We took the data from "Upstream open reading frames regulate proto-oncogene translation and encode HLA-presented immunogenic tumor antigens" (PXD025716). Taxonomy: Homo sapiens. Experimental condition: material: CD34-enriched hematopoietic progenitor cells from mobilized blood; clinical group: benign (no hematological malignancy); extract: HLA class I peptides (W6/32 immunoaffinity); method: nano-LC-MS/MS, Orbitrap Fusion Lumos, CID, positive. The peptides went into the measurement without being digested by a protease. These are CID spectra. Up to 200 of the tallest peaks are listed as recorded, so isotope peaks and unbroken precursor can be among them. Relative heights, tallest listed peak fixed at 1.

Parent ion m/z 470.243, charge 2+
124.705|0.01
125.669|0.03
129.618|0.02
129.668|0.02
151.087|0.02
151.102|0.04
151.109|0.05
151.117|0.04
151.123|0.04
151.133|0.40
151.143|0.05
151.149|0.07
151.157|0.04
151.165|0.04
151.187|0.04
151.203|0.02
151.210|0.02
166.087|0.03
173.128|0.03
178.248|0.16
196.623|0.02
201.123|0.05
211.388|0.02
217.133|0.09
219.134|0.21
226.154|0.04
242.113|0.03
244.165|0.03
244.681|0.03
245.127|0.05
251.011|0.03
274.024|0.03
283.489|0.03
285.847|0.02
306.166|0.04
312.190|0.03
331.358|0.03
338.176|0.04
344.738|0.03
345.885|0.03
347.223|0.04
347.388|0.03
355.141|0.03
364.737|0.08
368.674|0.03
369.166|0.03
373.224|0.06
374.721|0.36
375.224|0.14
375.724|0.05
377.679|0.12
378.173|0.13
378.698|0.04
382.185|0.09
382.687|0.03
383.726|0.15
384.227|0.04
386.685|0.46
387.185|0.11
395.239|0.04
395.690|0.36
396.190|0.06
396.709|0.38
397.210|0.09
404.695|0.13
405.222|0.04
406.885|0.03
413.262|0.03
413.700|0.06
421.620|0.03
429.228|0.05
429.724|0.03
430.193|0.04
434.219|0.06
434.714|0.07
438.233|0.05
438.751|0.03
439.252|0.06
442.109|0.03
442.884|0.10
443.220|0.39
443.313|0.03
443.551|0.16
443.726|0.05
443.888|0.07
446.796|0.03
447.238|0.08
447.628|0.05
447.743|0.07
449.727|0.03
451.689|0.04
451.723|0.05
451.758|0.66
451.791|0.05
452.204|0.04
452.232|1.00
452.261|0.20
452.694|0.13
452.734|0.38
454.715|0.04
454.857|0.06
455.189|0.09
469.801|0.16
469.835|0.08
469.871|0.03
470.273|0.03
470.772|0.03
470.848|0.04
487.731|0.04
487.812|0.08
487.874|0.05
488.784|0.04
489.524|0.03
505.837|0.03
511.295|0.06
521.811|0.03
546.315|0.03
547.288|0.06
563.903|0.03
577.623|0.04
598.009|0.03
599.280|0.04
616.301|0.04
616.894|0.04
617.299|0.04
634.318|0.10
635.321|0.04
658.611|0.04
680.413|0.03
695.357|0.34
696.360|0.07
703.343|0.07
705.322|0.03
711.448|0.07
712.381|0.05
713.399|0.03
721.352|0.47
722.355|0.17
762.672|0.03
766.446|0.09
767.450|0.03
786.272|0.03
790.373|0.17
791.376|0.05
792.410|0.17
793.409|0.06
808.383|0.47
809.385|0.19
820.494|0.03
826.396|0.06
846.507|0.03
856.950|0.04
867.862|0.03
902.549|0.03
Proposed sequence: FPKSSSSSL
Confidence: 99%
Mods: none | Molecular formula: C41H66N10O15 | Neutral mass: 938.471 Da | Order taken from the database: none
Assignments: 201.12: y2-H2O+ | 217.13: a2+ | 219.13: y2+ | 245.13: b2+ | 306.17: y3+ | 373.22: b3+ | 395.69: b8-H2O++ | 396.19: b8-H2O++ 13C | 396.71: y8++ | 397.21: y8++ 13C | 404.70: b8++ | 547.29: b5+ | 617.30: b6-NH3+ | 634.32: b6+ | 635.32: b6+ 13C | 695.36: y7+ | 696.36: y7+ 13C | 703.34: b7-H2O+ | 721.35: b7+ | 722.36: b7+ 13C | 790.37: b8-H2O+ | 791.38: b8-H2O+ 13C | 792.41: y8+ | 793.41: y8+ 13C | 808.38: b8+ | 809.39: b8+ 13C